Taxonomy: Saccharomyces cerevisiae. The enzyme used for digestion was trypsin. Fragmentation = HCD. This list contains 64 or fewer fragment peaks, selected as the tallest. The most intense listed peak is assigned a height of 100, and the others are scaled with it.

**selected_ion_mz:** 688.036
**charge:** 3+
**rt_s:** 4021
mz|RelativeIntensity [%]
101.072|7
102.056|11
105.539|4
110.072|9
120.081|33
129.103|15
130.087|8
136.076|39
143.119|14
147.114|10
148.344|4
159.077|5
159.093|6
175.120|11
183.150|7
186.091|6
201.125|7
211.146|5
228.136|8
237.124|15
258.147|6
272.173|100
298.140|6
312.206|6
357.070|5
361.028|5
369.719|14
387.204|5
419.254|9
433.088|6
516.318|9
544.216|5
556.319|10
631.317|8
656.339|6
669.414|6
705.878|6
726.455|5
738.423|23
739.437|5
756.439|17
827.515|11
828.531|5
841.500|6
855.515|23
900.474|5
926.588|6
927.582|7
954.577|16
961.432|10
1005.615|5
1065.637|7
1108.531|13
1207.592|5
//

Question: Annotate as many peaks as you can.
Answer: 175.120 [y1 +R]; 272.173 [y2 +P]; 387.204 [y3 +D]; 631.317 [y5 +ML]; 961.432 [y8 +SNE]; 1108.531 [y9 +F]; 1207.592 [y10 +V]; 556.319 [b6]; 669.414 [b7 +I]; 756.439 [b8 +S]; 855.515 [b9 +V]; 954.577 [b10 +V]; 738.423 [b8-H2O]; 369.719 [b8-H2O++]; 419.254 [b9-H2O++]; 827.515 [a9]; 926.588 [a10]; 159.077 [int(TG)]; 201.125 [int(IS)]; 258.147 [int(GIS)]; 102.056 [imm(E)]; 120.081 [imm(F)]

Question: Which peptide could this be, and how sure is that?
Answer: RGIATGISVVFSNEMLDPR, near certain, 99%

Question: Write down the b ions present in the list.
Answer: b6, b7, b8, b9 and b10.